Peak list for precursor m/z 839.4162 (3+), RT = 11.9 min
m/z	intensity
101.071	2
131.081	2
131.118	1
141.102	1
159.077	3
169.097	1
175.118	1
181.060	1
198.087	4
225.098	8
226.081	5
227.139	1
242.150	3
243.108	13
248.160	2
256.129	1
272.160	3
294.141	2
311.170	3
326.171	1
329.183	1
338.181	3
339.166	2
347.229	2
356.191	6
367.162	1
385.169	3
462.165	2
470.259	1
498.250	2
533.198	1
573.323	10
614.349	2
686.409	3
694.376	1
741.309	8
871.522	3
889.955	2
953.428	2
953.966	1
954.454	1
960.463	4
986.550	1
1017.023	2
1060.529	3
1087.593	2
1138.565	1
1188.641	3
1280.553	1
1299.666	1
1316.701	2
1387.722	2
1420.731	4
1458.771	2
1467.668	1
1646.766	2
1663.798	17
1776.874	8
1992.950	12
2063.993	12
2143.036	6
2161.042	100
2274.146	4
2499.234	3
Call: QNIPASELPVAVTSRPDC(+57.02)YWGR
Confidence in the match: good
Chemical formula: C110H170N32O34S
Matched intensity: 72%
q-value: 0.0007
Observed mass: 2515.227 Da
Explained peaks: [(2161.042, "y19"), (1663.798, "y14"), (243.108, "b2"), (2063.993, "y18"), (1992.950, "y17"), (1776.874, "y15"), (741.309, "y5"), (225.098, "b2-H2O"), (2143.036, "y19-H2O"), (356.191, "b3"), (226.081, "b2-NH3"), (2274.146, "y20"), (385.169, "int. PASE"), (338.181, "b3-H2O"), (272.160, "int. AVT"), (159.077, "int. AS"), (131.081, "int. AS-CO"), (1646.766, "y14-NH3"), (101.071, "a1"), (339.166, "b3-NH3"), (1280.553, "y10-NH3"), (169.097, "int. PA"), (141.102, "int. PA-CO"), (175.118, "y1"), (1467.668, "y12"), (256.129, "int. PAS")]

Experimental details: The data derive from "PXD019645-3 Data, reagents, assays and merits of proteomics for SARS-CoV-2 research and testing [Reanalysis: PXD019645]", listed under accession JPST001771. The sample: material: cells. Proteins were proteolysed with trypsin. The instrument in this experiment was Orbitrap Fusion Lumos.